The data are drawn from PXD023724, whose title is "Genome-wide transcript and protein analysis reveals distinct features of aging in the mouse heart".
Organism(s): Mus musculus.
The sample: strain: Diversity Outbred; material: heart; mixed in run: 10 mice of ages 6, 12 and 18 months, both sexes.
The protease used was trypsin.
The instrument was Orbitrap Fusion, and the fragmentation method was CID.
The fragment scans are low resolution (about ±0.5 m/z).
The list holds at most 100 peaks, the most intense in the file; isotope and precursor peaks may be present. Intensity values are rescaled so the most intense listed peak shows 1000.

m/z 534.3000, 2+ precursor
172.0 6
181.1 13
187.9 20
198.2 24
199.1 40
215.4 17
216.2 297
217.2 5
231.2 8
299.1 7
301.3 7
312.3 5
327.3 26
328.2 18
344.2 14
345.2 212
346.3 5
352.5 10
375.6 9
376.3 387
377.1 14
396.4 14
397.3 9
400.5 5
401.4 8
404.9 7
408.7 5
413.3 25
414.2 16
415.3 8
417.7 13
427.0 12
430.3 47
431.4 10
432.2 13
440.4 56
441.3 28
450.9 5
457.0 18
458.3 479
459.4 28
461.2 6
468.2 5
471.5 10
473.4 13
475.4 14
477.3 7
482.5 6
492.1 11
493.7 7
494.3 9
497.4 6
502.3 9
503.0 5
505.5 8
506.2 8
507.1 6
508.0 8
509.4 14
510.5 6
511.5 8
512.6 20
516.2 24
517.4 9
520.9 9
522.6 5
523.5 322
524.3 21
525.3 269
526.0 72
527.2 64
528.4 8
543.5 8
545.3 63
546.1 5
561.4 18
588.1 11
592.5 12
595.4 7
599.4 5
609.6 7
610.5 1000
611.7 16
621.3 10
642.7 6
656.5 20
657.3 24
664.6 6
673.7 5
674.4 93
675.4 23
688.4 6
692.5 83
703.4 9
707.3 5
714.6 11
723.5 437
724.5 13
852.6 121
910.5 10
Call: NTEISFK[TMT6plex] [99%]
Mass error: -0.7 ppm
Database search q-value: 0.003
Observed mass: 1066.585 Da
Peak annotations: y(3) = 610.5, b(4) = 458.3, y(4) = 723.5, y(1) = 376.3, y(2) = 523.5, b(2) = 216.2, p-H2O(2+) = 525.3, b(3) = 345.2, y(5) = 852.6, b(6)-H2O = 674.4, b(6) = 692.5, b(5) = 545.3, b(4)-H2O = 440.4, a(4) = 430.3, b(2)-NH3 = 199.1, b(4) 13C = 459.4, b(3)-H2O = 327.3, b(2)-H2O = 198.2, y(2) 13C = 524.3, y(4) 13C = 724.5